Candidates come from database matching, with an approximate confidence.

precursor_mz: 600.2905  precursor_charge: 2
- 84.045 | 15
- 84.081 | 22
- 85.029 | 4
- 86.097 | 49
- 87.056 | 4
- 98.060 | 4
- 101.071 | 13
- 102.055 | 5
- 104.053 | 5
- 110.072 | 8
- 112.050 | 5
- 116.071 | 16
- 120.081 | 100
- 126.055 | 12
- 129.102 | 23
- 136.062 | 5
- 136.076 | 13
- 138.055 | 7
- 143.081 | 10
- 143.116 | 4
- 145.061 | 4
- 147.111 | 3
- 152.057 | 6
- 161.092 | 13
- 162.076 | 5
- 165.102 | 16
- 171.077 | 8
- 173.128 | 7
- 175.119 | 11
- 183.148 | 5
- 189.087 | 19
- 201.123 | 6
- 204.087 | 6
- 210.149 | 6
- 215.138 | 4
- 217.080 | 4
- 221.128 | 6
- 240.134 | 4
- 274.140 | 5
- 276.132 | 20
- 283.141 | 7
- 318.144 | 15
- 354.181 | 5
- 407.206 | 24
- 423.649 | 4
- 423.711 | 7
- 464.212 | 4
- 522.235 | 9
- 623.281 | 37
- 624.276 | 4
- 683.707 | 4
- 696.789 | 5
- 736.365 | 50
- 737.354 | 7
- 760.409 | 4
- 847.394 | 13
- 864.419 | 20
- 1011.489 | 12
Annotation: 175.119 (y1) | 407.206 (y3) | 522.235 (y4) | 623.281 (y5) | 736.365 (y6) | 864.419 (y7) | 1011.489 (y8) | 189.087 (b2) | 464.212 (b4) | 847.394 (y7-NH3) | 423.711 (y7-H2O^2) | 171.077 (b2-H2O) | 318.144 (b3-H2O) | 161.092 (a2) | 215.138 (IT internal) | 217.080 (TD internal) | 276.132 (FQ internal) | 84.045 (immonium Q-NH3) | 86.097 (immonium L/I) | 101.071 (immonium Q) | 104.053 (immonium M) | 120.081 (immonium F)
Best hit: STFQITDMTR (very strong, 99%)
Mods: none
Molecular formula: C50H82N14O18S
Theoretical neutral mass: 1198.5652 Da
Share of listed intensity explained: 64%
Backbone bonds with an ion: 7 of 9
Protein match: SH2 domain-containing protein 2A (SH2D2A, Q9NP31)
Protein positions: 22-31
Precursor neutral mass: 1198.566 Da
Order not shown by the fragments: S1-T2, M8-T9

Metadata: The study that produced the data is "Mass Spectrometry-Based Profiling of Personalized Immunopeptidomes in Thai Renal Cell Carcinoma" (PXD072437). Sample from Homo sapiens. Conditions of this sample: material: kidney tumour tissue; clinical group: renal cell carcinoma; extract: HLA class I immunopeptides (W6/32 immunoprecipitation); fraction: 3. The spectra come from peptides that were not subjected to protease digestion. MS/MS acquired on Q Exactive HF.